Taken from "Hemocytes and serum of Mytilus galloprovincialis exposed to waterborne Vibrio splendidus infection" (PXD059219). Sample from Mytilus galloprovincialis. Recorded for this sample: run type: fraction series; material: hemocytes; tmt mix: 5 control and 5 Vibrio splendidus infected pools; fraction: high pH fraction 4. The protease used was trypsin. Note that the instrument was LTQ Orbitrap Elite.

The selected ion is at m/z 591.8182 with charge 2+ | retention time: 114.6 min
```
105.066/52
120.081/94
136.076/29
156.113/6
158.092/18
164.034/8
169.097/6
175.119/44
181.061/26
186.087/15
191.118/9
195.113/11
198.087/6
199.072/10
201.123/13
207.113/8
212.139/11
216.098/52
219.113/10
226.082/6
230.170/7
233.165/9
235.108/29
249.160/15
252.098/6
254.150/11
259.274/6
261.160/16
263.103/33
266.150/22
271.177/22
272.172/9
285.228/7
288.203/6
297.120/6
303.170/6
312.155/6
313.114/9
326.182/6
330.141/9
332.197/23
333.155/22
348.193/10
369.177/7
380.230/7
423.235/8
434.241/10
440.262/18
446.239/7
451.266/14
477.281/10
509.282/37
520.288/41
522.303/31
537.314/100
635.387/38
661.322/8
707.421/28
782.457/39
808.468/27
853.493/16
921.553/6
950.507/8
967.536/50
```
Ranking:
  SQNAFLAYIR, probability 0.99
Chemical formula: C54H83N15O15; Calculated monoisotopic mass: 1181.6193 Da; Mass error: +2.1 ppm; Residues whose order the peaks leave open: S1-Q2
Explained peaks: {"175.12": "y1", "288.20": "y2", "451.27": "y3", "522.30": "y4", "635.39": "y5", "782.46": "y6", "853.49": "y7", "967.54": "y8", "216.10": "b2", "330.14": "b3", "158.09": "y1-NH3", "271.18": "y2-NH3", "434.24": "y3-NH3", "950.51": "y8-NH3", "198.09": "b2-H2O", "199.07": "b2-NH3", "313.11": "b3-NH3", "186.09": "int NA", "191.12": "int AF-CO", "207.11": "int AY-CO", "219.11": "int AF", "233.17": "int FL-CO", "235.11": "int AY", "261.16": "int FL", "332.20": "int AFL", "333.16": "int NAF", "348.19": "int LAY", "446.24": "int NAFL", "120.08": "immonium F", "136.08": "immonium Y"}